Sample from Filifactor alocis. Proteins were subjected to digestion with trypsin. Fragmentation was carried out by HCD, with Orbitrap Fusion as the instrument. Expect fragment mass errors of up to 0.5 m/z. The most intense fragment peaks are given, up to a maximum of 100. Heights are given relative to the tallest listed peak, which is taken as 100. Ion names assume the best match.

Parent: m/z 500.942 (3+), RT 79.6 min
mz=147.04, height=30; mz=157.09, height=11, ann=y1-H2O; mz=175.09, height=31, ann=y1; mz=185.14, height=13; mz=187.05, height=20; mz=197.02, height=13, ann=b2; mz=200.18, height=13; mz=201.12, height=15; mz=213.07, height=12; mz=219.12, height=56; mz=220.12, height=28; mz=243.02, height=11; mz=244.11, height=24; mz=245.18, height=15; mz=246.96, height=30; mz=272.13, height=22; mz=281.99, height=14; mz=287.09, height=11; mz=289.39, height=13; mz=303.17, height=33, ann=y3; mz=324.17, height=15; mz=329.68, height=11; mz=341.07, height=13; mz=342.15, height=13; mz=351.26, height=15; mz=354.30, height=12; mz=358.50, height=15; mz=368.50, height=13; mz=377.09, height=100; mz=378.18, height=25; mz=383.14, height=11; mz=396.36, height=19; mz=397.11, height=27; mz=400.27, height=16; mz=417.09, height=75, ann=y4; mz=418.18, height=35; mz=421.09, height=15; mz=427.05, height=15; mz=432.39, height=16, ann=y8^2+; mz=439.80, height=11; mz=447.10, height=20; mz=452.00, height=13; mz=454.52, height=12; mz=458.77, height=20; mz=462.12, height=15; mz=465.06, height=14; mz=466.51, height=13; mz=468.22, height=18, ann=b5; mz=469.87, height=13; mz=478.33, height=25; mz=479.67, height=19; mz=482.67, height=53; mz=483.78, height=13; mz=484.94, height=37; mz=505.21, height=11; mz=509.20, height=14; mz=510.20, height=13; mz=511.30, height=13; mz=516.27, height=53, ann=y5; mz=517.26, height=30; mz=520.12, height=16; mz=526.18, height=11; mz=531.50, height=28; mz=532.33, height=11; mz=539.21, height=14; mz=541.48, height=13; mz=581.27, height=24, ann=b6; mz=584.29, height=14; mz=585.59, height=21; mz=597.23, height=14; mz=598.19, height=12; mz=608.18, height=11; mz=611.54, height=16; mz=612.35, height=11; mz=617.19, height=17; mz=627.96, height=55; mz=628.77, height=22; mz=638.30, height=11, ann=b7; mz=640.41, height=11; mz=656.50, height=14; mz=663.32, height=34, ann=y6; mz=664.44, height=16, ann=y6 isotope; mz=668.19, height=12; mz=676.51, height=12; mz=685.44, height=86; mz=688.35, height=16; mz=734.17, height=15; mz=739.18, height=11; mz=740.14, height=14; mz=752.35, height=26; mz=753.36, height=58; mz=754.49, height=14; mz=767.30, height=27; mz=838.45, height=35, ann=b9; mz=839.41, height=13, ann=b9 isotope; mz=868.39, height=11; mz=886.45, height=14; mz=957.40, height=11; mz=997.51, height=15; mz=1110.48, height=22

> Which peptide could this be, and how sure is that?
VPISALGEAFVNGAR (99%)

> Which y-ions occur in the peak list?
y1, y3, y4, y5, y6 and y8.

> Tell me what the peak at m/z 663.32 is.
The ion observed at m/z 663.32 is y6. It represents the last 6 residues (FVNGAR), charge 1+.

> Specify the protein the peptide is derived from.
TRAP transporter, 4TM/12TM fusion protein (HMPREF0389_00702, D6GPS9), residues 414 to 428.

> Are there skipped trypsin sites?
None were missed.